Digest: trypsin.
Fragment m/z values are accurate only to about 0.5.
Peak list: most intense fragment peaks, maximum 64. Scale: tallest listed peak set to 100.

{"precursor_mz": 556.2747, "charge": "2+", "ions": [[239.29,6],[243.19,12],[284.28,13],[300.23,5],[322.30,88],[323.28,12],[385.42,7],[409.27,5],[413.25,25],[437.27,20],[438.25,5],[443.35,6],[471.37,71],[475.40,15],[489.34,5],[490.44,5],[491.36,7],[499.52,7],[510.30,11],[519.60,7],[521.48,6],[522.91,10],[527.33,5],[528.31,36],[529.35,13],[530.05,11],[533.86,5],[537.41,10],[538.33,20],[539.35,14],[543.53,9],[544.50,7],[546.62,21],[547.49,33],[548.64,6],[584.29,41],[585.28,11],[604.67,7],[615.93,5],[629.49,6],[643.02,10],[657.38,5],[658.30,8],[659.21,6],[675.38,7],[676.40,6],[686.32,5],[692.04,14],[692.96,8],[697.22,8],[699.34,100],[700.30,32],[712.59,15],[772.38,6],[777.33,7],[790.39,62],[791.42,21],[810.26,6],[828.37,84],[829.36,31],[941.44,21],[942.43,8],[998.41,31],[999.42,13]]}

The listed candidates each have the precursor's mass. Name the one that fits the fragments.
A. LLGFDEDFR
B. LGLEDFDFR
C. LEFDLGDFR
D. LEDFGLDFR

Choose B, LGLEDFDFR. Tally of matched b and y ions: 10 for A, 14 for B, 7 for C and 7 for D.

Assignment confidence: very high
Fragment matches:
ion	m/z
b3	284.28
y2	322.30
b4	413.25
y3	437.27
y3 isotope	438.25
y7²⁺	471.37
b5-H2O	510.30
b5	528.31
b5 isotope	529.35
precursor-H2O²⁺	547.49
y4	584.29
y4 isotope	585.28
b6-H2O	657.38
b6	675.38
y5	699.34
y5 isotope	700.30
b7-H2O	772.38
b7	790.39
b7 isotope	791.42
y6	828.37
y6 isotope	829.36
y7	941.44
y7 isotope	942.43
y8	998.41
y8 isotope	999.42